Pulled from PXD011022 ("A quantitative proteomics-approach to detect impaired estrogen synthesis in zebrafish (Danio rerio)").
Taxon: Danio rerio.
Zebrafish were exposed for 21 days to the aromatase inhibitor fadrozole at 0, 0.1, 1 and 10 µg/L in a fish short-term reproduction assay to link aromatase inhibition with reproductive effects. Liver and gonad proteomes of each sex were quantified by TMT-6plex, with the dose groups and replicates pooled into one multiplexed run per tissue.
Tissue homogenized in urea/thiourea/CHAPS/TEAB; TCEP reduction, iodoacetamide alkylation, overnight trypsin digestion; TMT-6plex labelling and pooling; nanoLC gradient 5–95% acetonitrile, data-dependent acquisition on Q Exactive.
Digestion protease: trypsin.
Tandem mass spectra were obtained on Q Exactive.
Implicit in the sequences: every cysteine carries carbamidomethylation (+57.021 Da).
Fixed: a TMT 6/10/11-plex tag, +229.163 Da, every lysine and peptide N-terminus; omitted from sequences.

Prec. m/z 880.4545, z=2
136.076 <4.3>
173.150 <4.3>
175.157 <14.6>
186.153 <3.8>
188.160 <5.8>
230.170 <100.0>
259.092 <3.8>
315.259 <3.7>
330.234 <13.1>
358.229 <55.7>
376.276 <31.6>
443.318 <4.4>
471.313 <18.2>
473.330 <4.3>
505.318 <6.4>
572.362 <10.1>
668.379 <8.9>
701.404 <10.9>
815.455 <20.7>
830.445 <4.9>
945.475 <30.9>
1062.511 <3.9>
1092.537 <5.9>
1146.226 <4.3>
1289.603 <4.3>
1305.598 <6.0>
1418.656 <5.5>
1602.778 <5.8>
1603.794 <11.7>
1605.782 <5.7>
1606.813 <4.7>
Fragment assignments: {"y1 +K": 376.28, "y2 +E": 505.32, "y3 +Y": 668.38, "y4 +F": 815.46, "y8": 1289.60, "b1 +Q": 358.23, "b2 +I": 471.31, "b3 +T": 572.36, "b4 +E": 701.40, "b5 +E": 830.45, "b6 +D": 945.48, "b7 +F": 1092.54, "a1": 330.23, "a2": 443.32, "int(EE)": 259.09, "immonium Y": 136.08, "cleaved tag": 230.17}
Proposed peptide: QITEEDFYEK
Posterior probability: 99%
Modified residues: only the fixed ones
Formula: C74[13C]8H124N14[15N]2O26
Calculated monoisotopic mass: 1758.9082 Da
Precursor mass error: -7.8 ppm
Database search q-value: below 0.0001
Protein match: DNA replication licensing factor MCM7 (mcm7, Q7ZVL6)
Protein positions: 326-335
Residues whose order the peaks leave open: none